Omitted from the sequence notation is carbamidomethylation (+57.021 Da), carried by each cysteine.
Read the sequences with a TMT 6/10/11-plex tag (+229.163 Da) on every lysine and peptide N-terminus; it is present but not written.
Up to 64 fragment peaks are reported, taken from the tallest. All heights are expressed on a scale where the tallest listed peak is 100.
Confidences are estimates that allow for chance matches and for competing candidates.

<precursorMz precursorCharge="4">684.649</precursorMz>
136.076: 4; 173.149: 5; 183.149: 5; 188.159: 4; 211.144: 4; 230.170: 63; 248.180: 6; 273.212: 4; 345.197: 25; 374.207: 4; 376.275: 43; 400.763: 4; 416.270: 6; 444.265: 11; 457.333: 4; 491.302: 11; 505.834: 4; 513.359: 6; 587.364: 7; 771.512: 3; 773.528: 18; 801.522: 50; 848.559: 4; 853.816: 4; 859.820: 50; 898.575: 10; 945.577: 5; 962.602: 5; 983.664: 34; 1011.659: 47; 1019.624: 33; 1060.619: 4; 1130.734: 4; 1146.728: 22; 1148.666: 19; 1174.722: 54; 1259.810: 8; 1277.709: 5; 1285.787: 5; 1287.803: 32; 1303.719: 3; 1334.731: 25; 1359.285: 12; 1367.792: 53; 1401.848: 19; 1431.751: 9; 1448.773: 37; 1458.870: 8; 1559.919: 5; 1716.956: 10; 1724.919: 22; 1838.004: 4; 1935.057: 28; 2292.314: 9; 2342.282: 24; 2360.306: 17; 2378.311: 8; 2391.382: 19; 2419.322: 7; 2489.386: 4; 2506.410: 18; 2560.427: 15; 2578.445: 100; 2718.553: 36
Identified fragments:
230.170,whole tag
1174.722,b6
801.522,b3
1011.659,b5
376.275,y1
1448.773,y9
983.664,a5
1019.624,y5
1287.803,b7
1935.057,y13
345.197,b1
1334.731,y8
2342.282,b15-H2O
1724.919,y11
1146.728,a6
1401.848,b8
2391.382,y15
1148.666,y6
773.528,a3
2360.306,b15
444.265,b2
491.302,y2
1716.956,b11
898.575,b4
2292.314,y14
1431.751,y9-NH3
1259.810,a7
1458.870,b9
416.270,a2
962.602,y4
183.149,PI-CO internal
1277.709,y7
945.577,y4-NH3
136.076,imm Y
211.144,PI internal
1838.004,y12
374.207,PIY internal
848.559,y3
457.333,VK internal
Proposed peptide: DVKPIYLNGEEGNKDK
Certainty: 99%
Lower-ranked matches: none close
Chemical formula: C111[13C]16H207N25[15N]4O36; Monoisotopic mass: 2734.5677 Da; Explained intensity: 67%; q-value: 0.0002

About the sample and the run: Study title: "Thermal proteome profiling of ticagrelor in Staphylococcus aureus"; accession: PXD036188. The analysed material came from Staphylococcus aureus. Experimental condition: tmt mix: ticagrelor doses and temperatures (2D thermal proteome profiling). The digesting enzyme was trypsin. For these measurements the instrument was Q Exactive.